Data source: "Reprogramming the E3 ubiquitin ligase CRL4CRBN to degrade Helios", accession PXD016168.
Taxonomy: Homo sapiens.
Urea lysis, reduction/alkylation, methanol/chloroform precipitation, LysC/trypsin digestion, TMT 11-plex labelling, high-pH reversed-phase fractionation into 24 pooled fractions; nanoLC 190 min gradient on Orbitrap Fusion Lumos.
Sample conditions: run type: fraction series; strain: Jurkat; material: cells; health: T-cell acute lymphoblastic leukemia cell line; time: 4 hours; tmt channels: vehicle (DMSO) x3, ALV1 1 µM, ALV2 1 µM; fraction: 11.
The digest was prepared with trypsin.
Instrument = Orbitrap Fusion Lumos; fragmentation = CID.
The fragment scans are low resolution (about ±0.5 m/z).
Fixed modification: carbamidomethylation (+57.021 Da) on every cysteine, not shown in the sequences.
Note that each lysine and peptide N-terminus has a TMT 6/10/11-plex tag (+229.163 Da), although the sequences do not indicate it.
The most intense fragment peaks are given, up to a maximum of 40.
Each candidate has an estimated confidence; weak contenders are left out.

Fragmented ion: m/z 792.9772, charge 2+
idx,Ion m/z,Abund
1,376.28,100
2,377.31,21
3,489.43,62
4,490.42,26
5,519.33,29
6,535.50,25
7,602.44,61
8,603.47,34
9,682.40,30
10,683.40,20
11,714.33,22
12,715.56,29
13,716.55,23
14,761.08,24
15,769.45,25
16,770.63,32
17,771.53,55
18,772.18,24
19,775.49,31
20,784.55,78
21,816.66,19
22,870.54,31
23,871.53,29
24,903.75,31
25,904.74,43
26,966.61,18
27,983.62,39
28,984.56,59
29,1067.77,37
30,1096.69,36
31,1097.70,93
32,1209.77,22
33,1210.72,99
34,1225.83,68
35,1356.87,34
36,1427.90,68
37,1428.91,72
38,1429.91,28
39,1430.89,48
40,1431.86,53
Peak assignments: {"376.28": "y1 +K", "489.43": "y2 +I", "602.44": "y3 +L", "715.56": "y4 +I", "816.66": "y5 +T", "903.75": "y6 +S", "519.33": "b3 +MGT", "682.40": "b4 +Y", "769.45": "b5 +S", "870.54": "b6 +T", "983.62": "b7 +I", "1096.69": "b8 +L", "1209.77": "b9 +I", "377.31": "y1 iso1", "490.42": "y2 iso1"}
Best candidate: MGTYSTILIK
Chance of being right: 90%
Other candidates: MGTYSTLLIK, probability 5%
PTMs: only the fixed ones
Molecular formula: C67[13C]8H127N13[15N]2O19S
Precursor error: +2.3 ppm
Intensity explained: 33%
Bonds covered: 7 of 9
Residues whose order the peaks leave open: M1-T3